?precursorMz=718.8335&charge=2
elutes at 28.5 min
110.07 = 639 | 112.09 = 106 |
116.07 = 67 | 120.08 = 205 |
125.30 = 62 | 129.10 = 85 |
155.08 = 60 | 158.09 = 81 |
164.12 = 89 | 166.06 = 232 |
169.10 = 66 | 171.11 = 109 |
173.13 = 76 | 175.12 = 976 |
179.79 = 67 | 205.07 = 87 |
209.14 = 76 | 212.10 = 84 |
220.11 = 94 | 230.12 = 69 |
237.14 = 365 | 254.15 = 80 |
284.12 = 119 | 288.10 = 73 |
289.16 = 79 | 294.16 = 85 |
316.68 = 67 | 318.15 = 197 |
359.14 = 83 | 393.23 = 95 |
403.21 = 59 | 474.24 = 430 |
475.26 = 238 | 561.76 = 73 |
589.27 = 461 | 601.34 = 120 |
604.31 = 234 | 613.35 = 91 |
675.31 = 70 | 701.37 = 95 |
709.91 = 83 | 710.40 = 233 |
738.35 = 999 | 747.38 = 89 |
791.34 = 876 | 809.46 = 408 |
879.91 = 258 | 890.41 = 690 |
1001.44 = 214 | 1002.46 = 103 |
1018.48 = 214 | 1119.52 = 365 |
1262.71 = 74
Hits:
* LGM[Oxidation]TQVW[Oxidation]DANNR (strong, 90%)
Formula: C59H93N19O21S; Mass error: +0.7 ppm; Explained intensity: 47%; Measured neutral mass: 1435.652 Da
Peaks accounted for: Imm-R-NH3 112.09 | y(1)-NH3 158.09 | b(2) 171.11 | y(1) 175.12 | int(GM[Oxidation]) 205.07 | int(TQ-H2O) 212.10 | int(TQ) 230.12 | b(3)-CH4SO 254.15 | y(2) 289.16 | b(3) 318.15 | y(3) 403.21 | y(4) 474.24 | y(5) 589.27 | y(6) 791.34 | y(7) 890.41 | y(8)-NH3 1001.44 | y(8) 1018.48 | y(9) 1119.52

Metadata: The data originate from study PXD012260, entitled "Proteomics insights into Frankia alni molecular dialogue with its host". The sample comes from Frankia alni ACN14a. Experimental condition: strain: ACN14a. Proteins were digested with trypsin. Spectra from Q Exactive.